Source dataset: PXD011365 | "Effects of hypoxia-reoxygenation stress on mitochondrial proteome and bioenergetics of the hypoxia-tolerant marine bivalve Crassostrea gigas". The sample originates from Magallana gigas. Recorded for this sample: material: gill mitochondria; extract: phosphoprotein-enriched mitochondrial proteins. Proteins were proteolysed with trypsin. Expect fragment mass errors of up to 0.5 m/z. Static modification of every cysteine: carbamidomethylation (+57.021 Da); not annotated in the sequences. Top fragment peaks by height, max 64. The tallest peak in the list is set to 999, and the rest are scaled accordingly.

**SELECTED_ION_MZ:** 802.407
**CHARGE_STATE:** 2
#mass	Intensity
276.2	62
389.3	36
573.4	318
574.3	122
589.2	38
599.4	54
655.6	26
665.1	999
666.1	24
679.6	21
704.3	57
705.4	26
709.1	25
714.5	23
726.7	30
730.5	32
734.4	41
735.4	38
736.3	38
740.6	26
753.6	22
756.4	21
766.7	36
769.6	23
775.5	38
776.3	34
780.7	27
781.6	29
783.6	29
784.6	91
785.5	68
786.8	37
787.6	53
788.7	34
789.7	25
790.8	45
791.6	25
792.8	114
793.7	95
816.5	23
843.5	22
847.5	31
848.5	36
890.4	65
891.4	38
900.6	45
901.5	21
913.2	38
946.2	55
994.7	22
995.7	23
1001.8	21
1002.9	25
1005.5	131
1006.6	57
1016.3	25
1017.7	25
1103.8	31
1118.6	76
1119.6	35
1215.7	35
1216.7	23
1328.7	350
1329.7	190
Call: FQPLLDWDTVNQK
Assignment confidence: 0.99
Elemental formula: C74H110N18O22
Explained intensity: 55%
Precursor neutral mass: 1602.799 Da
Peak labels: 665.1 [y11 2+], 1328.7 [y11], 1329.7 [b11], 1005.5 [y8], 1118.6 [y9], 890.4 [y7], 276.2 [b2], 1006.6 [y8 iso1], 704.3 [y6], 599.4 [b5], 900.6 [b7], 589.2 [y5], 891.4 [y7 iso1], 389.3 [y3], 1119.6 [y9 iso1], 1215.7 [b10], 705.4 [y6 iso1], 1216.7 [b10 iso1], 714.5 [b6], 901.5 [b7 iso1]